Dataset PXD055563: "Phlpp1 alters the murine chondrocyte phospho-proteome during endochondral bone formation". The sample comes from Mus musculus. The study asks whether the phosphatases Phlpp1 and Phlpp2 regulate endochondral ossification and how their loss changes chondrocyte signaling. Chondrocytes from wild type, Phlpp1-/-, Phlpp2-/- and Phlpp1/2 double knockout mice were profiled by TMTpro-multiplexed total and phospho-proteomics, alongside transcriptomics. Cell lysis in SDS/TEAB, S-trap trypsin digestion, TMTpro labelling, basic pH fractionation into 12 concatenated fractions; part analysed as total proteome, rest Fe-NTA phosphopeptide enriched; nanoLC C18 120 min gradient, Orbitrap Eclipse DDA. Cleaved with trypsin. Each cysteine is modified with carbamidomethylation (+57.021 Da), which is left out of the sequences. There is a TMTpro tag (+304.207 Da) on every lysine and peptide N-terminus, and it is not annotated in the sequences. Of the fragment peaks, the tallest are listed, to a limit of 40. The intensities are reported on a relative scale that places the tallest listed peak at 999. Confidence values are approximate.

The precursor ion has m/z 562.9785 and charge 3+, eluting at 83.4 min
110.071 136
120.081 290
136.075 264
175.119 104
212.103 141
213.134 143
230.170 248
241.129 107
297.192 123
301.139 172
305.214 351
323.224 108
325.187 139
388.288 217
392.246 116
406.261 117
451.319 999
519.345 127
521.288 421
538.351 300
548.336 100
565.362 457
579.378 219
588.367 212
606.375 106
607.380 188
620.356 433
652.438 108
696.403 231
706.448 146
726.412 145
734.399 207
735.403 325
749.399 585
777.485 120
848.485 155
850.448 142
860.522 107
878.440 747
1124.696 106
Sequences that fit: {"SEVEELMNK": "99%"}
PTMs: only the fixed ones | Elemental formula: C60[13C]14H125N13[15N]4O24S | Precursor mass error: -1.1 ppm | Explained intensity: 48% | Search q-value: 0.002 | From protein: Rho GTPase-activating protein 10 (Arhgap10, Q6Y5D8) | Position in protein: 244-252 | Taxon: Mus musculus
Peak labels: 451.319 (y(1)), 878.440 (b(5)), 749.399 (b(4)), 565.362 (y(2)), 620.356 (b(3)), 521.288 (b(2)), 305.214 (whole tag), 696.403 (y(3)), 850.448 (a(5)), 392.246 (b(1)), 548.336 (y(2)-NH3)